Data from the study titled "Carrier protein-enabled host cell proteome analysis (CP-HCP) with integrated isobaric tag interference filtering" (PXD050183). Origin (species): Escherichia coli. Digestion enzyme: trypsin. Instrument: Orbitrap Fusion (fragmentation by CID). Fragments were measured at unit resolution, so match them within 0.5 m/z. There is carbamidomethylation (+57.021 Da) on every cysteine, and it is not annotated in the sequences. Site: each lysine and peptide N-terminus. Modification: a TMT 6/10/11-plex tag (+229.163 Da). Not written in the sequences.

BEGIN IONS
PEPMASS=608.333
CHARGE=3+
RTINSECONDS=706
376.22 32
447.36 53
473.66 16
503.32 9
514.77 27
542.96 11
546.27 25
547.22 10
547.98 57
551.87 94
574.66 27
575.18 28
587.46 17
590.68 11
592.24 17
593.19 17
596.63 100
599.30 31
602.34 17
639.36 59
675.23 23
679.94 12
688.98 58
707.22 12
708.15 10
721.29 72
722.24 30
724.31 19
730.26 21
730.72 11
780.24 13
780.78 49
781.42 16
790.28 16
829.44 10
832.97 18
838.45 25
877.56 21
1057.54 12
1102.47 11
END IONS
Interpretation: QPHEPQSDEVAK
Probability: 99%
Chemical formula: C73[13C]8H129N19[15N]2O26 | Calculated mass: 1821.9627 Da | Share of listed intensity explained: 54% | Cleavages seen: 9 of 11 | Observed mass: 1821.977 Da | Residues whose order the peaks leave open: Q1-H3
Peak labels: 376.22 y1; 447.36 y2; 473.66 b6++; 503.32 y7++; 546.27 y3; 547.22 y3 M+1; 551.87 y8++; 574.66 b8++; 592.24 b3; 602.34 parent-H2O+++; 639.36 b9++; 675.23 y4; 679.94 b10-H2O++; 688.98 b10++; 721.29 b4; 722.24 b4 M+1; 724.31 b11++ or y11-H2O++; 790.28 y5; 1102.47 y8